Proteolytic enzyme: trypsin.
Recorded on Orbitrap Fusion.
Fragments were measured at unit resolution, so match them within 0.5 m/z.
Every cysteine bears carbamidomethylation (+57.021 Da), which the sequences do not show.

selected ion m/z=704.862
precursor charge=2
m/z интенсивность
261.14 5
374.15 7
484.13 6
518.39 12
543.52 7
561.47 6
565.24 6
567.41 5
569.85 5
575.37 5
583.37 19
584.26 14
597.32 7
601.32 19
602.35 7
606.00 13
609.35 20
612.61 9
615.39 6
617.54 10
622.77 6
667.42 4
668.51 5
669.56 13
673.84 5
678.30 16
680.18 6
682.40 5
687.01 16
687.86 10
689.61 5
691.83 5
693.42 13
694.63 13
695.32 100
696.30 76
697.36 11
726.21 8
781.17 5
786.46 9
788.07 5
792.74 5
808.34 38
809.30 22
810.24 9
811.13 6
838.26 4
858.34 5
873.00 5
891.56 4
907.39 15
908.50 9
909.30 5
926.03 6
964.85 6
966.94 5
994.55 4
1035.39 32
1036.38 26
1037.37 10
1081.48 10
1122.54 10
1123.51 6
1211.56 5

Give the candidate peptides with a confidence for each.
VVESSVLPEM(+15.99)FR, 99%

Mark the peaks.
484.13  b5-H2O
601.32  b6
602.35  b6 13C
606.00  y10(2+)
678.30  y5-NH3
695.32  y5
808.34  y6
809.30  y6 13C
907.39  y7
908.50  y7 13C
994.55  y8
1081.48  y9